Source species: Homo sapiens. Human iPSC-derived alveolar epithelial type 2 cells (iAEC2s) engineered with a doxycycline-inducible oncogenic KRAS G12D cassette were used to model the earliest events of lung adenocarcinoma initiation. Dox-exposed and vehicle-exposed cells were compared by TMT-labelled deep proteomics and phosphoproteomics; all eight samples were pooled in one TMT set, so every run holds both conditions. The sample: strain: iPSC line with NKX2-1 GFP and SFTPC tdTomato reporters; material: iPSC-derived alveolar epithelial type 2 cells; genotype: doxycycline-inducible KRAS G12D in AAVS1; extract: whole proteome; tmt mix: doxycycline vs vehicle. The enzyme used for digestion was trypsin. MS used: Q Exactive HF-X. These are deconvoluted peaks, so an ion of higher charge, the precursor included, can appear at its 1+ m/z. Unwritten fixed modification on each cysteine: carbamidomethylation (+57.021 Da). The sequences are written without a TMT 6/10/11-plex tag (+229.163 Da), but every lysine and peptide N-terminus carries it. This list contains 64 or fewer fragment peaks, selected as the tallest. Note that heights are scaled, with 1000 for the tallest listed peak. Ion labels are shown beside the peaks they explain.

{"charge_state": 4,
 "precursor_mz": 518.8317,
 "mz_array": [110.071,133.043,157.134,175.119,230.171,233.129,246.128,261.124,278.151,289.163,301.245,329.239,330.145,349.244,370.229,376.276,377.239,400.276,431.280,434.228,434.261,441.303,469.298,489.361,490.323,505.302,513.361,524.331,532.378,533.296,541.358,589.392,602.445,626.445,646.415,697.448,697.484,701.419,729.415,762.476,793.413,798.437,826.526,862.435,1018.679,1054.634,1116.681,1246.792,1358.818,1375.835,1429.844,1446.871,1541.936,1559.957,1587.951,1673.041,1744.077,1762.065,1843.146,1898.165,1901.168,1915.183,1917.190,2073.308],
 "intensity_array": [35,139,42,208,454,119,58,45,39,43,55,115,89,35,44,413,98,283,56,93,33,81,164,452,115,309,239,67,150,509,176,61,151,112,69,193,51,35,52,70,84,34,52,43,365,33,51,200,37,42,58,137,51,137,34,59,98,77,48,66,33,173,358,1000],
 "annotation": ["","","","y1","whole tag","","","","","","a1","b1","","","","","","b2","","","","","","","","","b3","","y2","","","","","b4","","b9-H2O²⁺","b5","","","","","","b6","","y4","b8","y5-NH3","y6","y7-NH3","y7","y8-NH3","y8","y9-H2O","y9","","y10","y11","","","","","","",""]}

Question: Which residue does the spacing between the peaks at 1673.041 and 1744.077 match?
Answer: That is a gap of 71.036, so it matches alanine (A) (residue mass 71.037).

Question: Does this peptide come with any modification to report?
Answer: No, nothing to report.

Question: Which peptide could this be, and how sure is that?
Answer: {"VAILAELDKEKR": "secure, 99%"}

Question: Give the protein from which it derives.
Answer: SOSS complex subunit C (INIP, Q9NRY2), residues 16 to 27.